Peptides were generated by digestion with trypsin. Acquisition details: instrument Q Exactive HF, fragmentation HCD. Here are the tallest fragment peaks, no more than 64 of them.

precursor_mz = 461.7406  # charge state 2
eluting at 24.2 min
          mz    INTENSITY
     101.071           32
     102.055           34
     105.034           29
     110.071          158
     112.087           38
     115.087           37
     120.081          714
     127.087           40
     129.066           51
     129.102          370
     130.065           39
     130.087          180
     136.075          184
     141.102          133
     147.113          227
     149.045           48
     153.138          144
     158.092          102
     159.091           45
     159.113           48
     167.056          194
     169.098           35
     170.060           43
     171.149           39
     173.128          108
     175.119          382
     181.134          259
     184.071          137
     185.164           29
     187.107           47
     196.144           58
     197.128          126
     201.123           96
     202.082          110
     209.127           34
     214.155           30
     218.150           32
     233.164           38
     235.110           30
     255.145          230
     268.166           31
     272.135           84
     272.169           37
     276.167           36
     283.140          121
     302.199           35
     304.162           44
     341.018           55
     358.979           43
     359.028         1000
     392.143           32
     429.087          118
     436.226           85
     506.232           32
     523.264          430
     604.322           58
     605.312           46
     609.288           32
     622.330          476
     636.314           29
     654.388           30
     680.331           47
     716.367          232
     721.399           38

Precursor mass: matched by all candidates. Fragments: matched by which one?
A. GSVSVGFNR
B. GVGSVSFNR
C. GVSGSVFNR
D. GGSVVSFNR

GGSVVSFNR, choice D.

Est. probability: 99%
Peak assignments: imm F at 120.081 | y5 at 622.330 | y4 at 523.264 | y1 at 175.119 | b3-H2O at 184.071 | b4-H2O at 283.140 | b3 at 202.082 | y1-NH3 at 158.092 | y3 at 436.226 | y2-NH3 at 272.135 | y5-H2O at 604.322 | imm R-NH3 at 112.087 | y6 at 721.399 | y4-NH3 at 506.232